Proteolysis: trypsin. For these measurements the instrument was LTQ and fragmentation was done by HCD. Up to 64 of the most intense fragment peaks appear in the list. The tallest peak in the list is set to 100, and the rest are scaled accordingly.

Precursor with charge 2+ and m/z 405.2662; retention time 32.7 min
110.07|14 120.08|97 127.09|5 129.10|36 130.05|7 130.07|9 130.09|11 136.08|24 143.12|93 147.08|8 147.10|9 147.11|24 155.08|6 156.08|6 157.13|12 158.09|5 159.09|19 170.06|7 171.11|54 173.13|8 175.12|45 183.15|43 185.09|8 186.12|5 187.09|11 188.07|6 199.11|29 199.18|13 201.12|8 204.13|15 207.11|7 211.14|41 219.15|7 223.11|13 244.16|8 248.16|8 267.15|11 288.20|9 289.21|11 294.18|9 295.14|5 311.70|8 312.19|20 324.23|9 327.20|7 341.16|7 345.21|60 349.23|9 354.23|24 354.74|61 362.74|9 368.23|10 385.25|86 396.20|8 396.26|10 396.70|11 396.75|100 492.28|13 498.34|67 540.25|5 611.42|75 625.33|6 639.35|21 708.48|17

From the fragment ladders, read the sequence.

Precursor m/z 405.2662, charge 2+, neutral mass 808.518 Da.

y fragments, read from the C-terminus, starting with one water and one proton (19.018):
y1 175.12: +156.10 = R
y2 288.20: +113.08 = L/I
y3 385.25: +97.05 = P
y4 498.34: +113.09 = L/I
y5 611.42: +113.08 = L/I
y6 708.48: +97.06 = P
MH+ - last y ion: 101.05 = T

b ions read from the N-terminal end; the starting point is a proton (1.007):
b2 199.11: +198.10 = perhaps P + T (order unknown)
b3 312.19: +113.08 = L/I

The peptide matched here is TPLLPLR; its mass is calculated as 808.517 Da. The mass differences alone cannot distinguish L from I.

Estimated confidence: confident
Assigned peaks: {"y1 +R": 175.12, "y2 +L": 288.20, "y3 +P": 385.25, "y4 +L": 498.34, "y5 +L": 611.42, "y6 +P": 708.48, "y6++": 354.74, "b2 +TP": 199.11, "b3 +L": 312.19, "y1-NH3": 158.09, "y3-NH3": 368.23, "b3-H2O": 294.18, "a2": 171.11, "precursor-H2O++": 396.26, "precursor-NH3++": 396.75, "int(PL-CO)": 183.15, "int(PL)": 211.14, "int(PLL)": 324.23}